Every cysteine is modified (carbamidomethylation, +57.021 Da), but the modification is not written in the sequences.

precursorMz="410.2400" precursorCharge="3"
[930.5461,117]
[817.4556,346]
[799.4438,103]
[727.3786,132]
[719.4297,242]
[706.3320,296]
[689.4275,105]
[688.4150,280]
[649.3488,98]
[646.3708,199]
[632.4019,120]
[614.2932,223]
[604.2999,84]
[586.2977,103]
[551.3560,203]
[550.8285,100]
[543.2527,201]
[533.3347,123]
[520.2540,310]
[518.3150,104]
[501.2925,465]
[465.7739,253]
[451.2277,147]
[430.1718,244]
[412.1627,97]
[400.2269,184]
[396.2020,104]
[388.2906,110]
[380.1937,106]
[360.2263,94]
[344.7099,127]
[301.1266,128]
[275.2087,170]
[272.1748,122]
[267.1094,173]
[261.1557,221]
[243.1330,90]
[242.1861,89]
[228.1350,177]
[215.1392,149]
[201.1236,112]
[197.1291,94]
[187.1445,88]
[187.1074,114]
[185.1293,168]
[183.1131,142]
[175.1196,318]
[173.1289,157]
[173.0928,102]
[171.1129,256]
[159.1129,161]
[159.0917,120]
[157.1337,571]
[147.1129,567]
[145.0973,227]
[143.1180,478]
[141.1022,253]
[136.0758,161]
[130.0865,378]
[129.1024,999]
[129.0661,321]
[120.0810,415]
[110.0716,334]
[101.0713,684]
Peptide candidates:
1. GAVAIEHYLKK, probability 0.99
Modified residues: none | Molecular formula: C57H93N15O15 | Calculated mass: 1227.6976 Da | Error: +0.5 ppm | Intensity explained: 49% | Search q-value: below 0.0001 | Protein: Arginine kinase (DPMN_086967, A0A9D4KTA2) | Residues: 283-293 | Precursor neutral mass: 1227.698 Da | Order not fixed by the main ion series: G1-A2
Fragment assignments:
a2: 101.0713
H immonium: 110.0716
b2: 129.0661
y1-H2O: 129.1024
y1-NH3: 130.0865
Y immonium: 136.0758
y1: 147.1129
b3: 228.1350
y2: 275.2087
y5++: 344.7099
internal IEH: 380.1937
y3: 388.2906
y6-H2O++: 400.2269
internal EHY-H2O: 412.1627
internal EHY: 430.1718
internal AIEH: 451.2277
y7++: 465.7739
y8++: 501.2925
internal IEHY: 543.2527
y9++: 550.8285
y4: 551.3560
y5: 688.4150
y6-H2O: 799.4438
y6: 817.4556
y7: 930.5461

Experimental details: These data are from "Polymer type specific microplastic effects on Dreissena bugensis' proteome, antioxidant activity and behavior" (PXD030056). Material from Dreissena rostriformis bugensis was analysed. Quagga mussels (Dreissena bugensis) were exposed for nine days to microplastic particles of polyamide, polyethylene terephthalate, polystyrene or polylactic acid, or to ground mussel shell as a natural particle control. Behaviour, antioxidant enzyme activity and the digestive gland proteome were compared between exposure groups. Conditions of this sample: material: digestive gland. Digestion: trypsin. Measurements were performed with Q Exactive HF-X as the instrument.